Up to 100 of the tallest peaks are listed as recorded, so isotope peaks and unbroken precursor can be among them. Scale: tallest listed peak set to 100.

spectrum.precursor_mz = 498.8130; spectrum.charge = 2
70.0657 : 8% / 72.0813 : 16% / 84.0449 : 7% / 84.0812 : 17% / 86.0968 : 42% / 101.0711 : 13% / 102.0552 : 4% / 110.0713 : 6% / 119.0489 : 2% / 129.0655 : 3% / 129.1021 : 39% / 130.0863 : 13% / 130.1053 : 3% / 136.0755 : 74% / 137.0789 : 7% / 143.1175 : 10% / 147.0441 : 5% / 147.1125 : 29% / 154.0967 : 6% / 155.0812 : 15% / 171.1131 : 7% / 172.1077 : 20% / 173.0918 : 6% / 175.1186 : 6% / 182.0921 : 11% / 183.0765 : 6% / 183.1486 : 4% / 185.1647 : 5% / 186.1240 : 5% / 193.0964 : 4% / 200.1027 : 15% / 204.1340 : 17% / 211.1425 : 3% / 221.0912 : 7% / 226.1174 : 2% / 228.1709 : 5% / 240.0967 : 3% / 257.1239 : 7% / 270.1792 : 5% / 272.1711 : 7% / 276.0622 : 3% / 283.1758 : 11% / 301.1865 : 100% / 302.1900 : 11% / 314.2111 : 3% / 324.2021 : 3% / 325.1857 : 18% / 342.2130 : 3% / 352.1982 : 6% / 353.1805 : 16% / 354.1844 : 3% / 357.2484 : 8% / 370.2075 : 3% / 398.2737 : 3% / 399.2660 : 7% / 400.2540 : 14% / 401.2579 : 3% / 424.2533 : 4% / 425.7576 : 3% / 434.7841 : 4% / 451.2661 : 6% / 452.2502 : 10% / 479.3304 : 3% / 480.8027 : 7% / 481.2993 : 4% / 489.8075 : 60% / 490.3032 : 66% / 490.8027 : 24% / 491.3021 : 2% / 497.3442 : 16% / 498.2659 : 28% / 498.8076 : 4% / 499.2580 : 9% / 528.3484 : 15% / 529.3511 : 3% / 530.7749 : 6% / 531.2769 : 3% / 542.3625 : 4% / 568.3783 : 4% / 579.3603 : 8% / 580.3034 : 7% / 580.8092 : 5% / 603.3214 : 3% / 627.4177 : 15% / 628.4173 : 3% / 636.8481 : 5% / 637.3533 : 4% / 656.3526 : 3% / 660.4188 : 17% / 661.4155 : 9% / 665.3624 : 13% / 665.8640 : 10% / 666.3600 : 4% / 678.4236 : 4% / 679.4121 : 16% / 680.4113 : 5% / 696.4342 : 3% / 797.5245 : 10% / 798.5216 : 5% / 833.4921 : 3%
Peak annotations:
147.1125,y1 +K
204.1340,y2 +G
301.1865,y3 +P
400.2540,y4 +V
528.3484,y5 +K
627.4177,y6 +V
314.2111,y6²⁺
797.5245,y8 +GL
399.2660,y8²⁺
434.7841,y9²⁺ +A
200.1027,b2 +QA
257.1239,b3 +G
370.2075,b4 +L
696.4342,b7 +VKV
425.7576,b9²⁺ +PG
129.1021,y1-H2O
130.0863,y1-NH3
186.1240,y2-H2O
283.1758,y3-H2O
182.0921,b2-H2O
183.0765,b2-NH3
240.0967,b3-NH3
352.1982,b4-H2O
353.1805,b4-NH3
451.2661,b5-H2O
452.2502,b5-NH3
579.3603,b6-H2O
678.4236,b7-H2O
679.4121,b7-NH3
833.4921,b9-NH3
101.0711,a1
172.1077,a2
342.2130,a4
489.8075,prec-H2O²⁺
490.3032,prec-NH3²⁺
129.0655,internal-AG
143.1175,internal-GL-CO
155.0812,internal-PG
171.1131,internal-GL
228.1709,internal-VK
270.1792,internal-GLV
398.2737,internal-GLVK
70.0657,imm(P)
72.0813,imm(V)
84.0449,imm(Q-NH3)
84.0812,imm(K-NH3)
86.0968,imm(L/I)
130.1053,y1-H2O+i
302.1900,y3+i
354.1844,b4-NH3+i
401.2579,y4+i
490.8027,prec-NH3²⁺+i
491.3021,prec-NH3²⁺+2i
529.3511,y5+i
628.4173,y6+i
680.4113,b7-NH3+i
798.5216,y8+i
Interpretation: QAGLVKVPGK, 0.99
Modifications: none
Elemental formula: C45H81N13O12
Error: -1.3 ppm
Bonds covered: 9 of 9
Species: Nasonia vitripennis
Neutral mass: 995.611 Da
Order not shown by the fragments: none

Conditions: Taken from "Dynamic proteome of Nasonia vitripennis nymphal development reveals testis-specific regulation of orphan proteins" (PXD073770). Sample origin: Nasonia vitripennis. The proteins underwent trypsin digestion. Acquisition instrument: Q Exactive HF.